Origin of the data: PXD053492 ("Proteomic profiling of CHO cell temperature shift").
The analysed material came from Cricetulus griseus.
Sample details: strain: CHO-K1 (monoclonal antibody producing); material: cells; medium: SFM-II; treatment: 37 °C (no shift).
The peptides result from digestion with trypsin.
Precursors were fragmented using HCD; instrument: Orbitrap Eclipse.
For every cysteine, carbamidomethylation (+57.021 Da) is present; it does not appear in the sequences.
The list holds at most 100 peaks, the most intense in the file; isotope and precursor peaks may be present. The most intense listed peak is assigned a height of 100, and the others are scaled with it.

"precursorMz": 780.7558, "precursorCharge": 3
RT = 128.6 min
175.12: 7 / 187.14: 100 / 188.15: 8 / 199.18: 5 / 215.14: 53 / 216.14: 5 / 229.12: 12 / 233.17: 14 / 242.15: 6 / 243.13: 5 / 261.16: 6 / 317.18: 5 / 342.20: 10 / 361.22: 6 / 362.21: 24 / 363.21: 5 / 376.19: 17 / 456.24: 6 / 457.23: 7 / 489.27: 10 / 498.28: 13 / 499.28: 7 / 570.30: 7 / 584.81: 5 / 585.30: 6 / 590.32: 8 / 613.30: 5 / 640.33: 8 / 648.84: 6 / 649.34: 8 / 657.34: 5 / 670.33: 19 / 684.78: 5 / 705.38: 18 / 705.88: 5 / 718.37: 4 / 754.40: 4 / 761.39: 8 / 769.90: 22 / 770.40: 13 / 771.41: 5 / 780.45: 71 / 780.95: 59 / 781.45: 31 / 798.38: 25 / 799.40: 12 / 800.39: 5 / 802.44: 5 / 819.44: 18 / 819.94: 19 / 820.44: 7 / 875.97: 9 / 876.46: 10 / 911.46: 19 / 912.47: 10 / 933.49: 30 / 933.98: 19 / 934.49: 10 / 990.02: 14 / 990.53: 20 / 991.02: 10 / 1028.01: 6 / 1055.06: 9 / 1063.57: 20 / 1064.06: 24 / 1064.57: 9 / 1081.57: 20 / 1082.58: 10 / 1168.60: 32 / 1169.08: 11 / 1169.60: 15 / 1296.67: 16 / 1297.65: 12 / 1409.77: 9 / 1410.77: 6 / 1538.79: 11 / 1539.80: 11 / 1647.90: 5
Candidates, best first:
1) TLFLDLVELQSGLIQGDHSVR (99%)
Mods: none
Molecular formula: C104H170N28O33
Precursor mass error: -1.3 ppm
Matched intensity: 69%
Bonds covered: 17 of 20
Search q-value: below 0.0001
Protein match: Peroxisomal acyl-coenzyme A oxidase 3 (Acox3, A0A9J7EZI5)
Species: Cricetulus griseus
Matched peaks: [(187.14, "a2"), (215.14, "b2"), (1168.60, "y11"), (933.49, "y17++"), (798.38, "y7"), (362.21, "b3"), (769.90, "y14++"), (1063.57, "y19++"), (990.53, "b18++"), (1081.57, "y10"), (670.33, "y6"), (911.46, "y8"), (819.94, "y15++ 13C"), (705.38, "y13++"), (819.44, "y15++"), (376.19, "internal FLD"), (1296.67, "y12"), (1169.60, "y11 13C"), (990.02, "y18++"), (233.17, "internal LF-CO"), (498.28, "y4"), (770.40, "y14++ 13C"), (229.12, "internal LD"), (1539.80, "y14 13C"), (1538.79, "y14"), (342.20, "internal LDL"), (489.27, "internal LFLD"), (1082.58, "y10 13C"), (991.02, "b18++ 13C"), (912.47, "y8 13C"), (875.97, "y16++"), (1055.06, "y19-NH3++"), (1409.77, "y13"), (640.33, "y12-NH3++"), (761.39, "y14-NH3++"), (188.15, "a2 13C"), (590.32, "b5"), (175.12, "y1"), (457.23, "internal DLVE"), (820.44, "y15++ 13C2"), (499.28, "y4 13C"), (242.15, "internal LQ"), (648.84, "y12++"), (1410.77, "y13 13C"), (456.24, "y8++"), (261.16, "internal LF"), (361.22, "y3"), (584.81, "y11++"), (216.14, "b2 13C"), (613.30, "y5"), (363.21, "b3 13C"), (243.13, "internal EL")]